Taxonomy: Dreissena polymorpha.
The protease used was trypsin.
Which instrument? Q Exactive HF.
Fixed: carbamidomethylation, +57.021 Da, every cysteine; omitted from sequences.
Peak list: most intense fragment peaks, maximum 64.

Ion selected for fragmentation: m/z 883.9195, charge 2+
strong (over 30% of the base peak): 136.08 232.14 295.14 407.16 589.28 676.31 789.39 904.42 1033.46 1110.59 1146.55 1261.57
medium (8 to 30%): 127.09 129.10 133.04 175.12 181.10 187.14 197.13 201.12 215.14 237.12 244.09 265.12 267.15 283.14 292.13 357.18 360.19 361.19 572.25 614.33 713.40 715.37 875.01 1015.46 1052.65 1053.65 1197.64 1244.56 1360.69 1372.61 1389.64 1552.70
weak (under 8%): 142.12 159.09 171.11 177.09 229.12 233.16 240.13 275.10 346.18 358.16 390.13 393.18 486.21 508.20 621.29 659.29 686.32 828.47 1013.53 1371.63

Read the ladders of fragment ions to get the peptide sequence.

The precursor's neutral mass is 1765.824 Da, given m/z 883.9195 and charge 2+.

We read the y series from the C-terminus, starting from water plus a proton (19.018):
y1 175.12: +156.10 = R
y2 232.14: +57.02 = G
y3 361.19: +129.05 = E
y5 589.28: +228.09 = possibly M + P, or N + N (order not shown)
y6 676.31: +87.03 = S
y7 789.39: +113.08 = L/I
y8 904.42: +115.03 = D
y9 1033.46: +129.04 = E
y10 1146.55: +113.09 = L/I
y11 1261.57: +115.02 = D
y12 1389.64: +128.07 = Q
y13 1552.70: +163.06 = Y
Difference between MH+ and the last y ion: 214.13 = possibly L/I + T (order not shown)

In the b series, reading runs from the N-terminus and begins at a proton (1.007):
b2 215.14: +214.13 = possibly L/I + T (order not shown)
b 621.29: +406.15 = an unassigned stretch

Partial sequence: (214.13 Da)YQDLEDLS(228.09 Da)EGR. Read L as L or I.

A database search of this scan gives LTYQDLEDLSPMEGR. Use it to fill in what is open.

214.13 = LT (calculated 214.132)
228.09 = PM (calculated 228.093)
The peptide's calculated mass is 1765.819 Da.

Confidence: 0.99
Annotation: Imm-Y = 136.08, y1 = 175.12, a2 = 187.14, b2-H2O = 197.13, LS internal = 201.12, b2 = 215.14, DL internal = 229.12, y2 = 232.14, TY-CO internal = 237.12, QD internal = 244.09, TY internal = 265.12, YQ internal = 292.13, QDL internal = 357.18, b3-H2O = 360.19, y3 = 361.19, TYQ internal = 393.18, YQD internal = 407.16, TYQD internal = 508.20, y5-NH3 = 572.25, y5 = 589.28, b5 = 621.29, y6-NH3 = 659.29, y6 = 676.31, y7 = 789.39, y8 = 904.42, y9-H2O = 1015.46, y9 = 1033.46, y10 = 1146.55, y11 = 1261.57, y12-H2O = 1371.63, y12-NH3 = 1372.61, y12 = 1389.64, y13 = 1552.70